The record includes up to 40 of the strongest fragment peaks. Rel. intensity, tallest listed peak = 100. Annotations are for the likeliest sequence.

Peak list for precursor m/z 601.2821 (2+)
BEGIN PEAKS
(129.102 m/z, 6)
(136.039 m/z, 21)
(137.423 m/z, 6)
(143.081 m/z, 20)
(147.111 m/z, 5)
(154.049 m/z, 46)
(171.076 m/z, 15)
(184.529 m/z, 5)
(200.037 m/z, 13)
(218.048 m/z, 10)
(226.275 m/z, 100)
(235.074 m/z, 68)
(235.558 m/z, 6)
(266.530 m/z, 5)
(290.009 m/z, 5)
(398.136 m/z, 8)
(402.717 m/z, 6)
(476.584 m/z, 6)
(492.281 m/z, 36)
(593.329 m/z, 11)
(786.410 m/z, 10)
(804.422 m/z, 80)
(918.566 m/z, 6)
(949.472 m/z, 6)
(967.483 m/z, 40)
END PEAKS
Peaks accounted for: y1 +K = 147.111, y4 +PTF = 492.281, y5 +T = 593.329, y7 +PN = 804.422, y7(2+) = 402.717, y8 +Y = 967.483, b2 +SM(ox) = 235.074, b3 +Y = 398.136, y1-H2O = 129.102, y7-H2O = 786.410, y8-H2O = 949.472, b2-CH4SO = 171.076
Call: SM(ox)YPNTPTFK (confidence 0.99)
Modifications: oxidation on M2 | Molecular formula: C54H80N12O17S | Precursor mass error: +0.9 ppm | Explained intensity: 54% | Backbone bonds with an ion: 5 of 9 | Protein: ABC transporter domain-containing protein (CHLRE_11g467781v5, A0A2K3D802) | Measured neutral mass: 1200.550 Da | Stretches of unproven order: S1-M2, P4-N5, P7-F9

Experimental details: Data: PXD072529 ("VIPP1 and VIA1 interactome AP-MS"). The study covers Synechocystis sp. PCC 6803 and Chlamydomonas reinhardtii. The enzyme used for digestion was trypsin. Fragmentation was carried out by HCD.